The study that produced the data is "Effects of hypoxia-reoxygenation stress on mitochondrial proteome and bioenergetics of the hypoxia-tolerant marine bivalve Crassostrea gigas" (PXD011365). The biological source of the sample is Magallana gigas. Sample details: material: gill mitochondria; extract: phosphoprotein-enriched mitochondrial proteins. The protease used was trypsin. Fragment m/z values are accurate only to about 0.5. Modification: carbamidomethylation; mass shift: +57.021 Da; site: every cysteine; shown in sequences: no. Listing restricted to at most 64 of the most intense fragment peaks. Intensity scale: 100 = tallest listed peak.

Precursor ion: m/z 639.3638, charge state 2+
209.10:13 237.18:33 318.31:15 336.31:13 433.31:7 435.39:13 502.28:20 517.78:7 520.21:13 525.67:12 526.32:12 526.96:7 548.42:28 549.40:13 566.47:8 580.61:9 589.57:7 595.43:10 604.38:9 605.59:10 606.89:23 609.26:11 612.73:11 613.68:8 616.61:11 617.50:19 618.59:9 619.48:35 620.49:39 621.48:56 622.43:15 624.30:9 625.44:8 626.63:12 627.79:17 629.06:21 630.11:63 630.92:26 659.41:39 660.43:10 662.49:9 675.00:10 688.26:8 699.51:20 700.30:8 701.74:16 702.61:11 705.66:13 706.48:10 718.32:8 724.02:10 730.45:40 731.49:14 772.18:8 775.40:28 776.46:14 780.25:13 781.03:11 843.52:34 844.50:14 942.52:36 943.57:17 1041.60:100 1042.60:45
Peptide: HVVVLAPESQAK (99%)
Formula: C57H96N16O17; Theoretical neutral mass: 1276.7139 Da; Explained intensity: 49%; Backbone bonds with an ion: 7 of 11; From protein: Metabotropic glutamate receptor 2 (CGI_10007225, K1QQK5); Position in protein: 199-210; Organism: Magallana gigas; Precursor neutral mass: 1276.713 Da
Peak identities:
209.10 13 a2
237.18 33 b2
318.31 15 b3-18
336.31 13 b3
433.31 7 y4
435.39 13 b4
502.28 20 ?
517.78 7 ?
520.21 13 ?
525.67 12 ?
526.32 12 ?
526.96 7 ?
548.42 28 b5
549.40 13 b5 isotope
566.47 8 b11^2+
580.61 9 ?
589.57 7 ?
595.43 10 ?
604.38 9 ?
605.59 10 ?
606.89 23 ?
609.26 11 ?
612.73 11 ?
613.68 8 ?
616.61 11 ?
617.50 19 ?
618.59 9 ?
619.48 35 b6
620.49 39 ?
621.48 56 ?
622.43 15 ?
624.30 9 ?
625.44 8 ?
626.63 12 ?
627.79 17 ?
629.06 21 ?
630.11 63 prec-18^2+
630.92 26 ?
659.41 39 y6
660.43 10 y6 isotope
662.49 9 ?
675.00 10 ?
688.26 8 ?
699.51 20 ?
700.30 8 ?
701.74 16 ?
702.61 11 ?
705.66 13 ?
706.48 10 ?
718.32 8 ?
724.02 10 ?
730.45 40 y7
731.49 14 y7 isotope
772.18 8 ?
775.40 28 ?
776.46 14 ?
780.25 13 ?
781.03 11 ?
843.52 34 y8
844.50 14 y8 isotope
942.52 36 y9
943.57 17 y9 isotope
1041.60 100 y10
1042.60 45 y10 isotope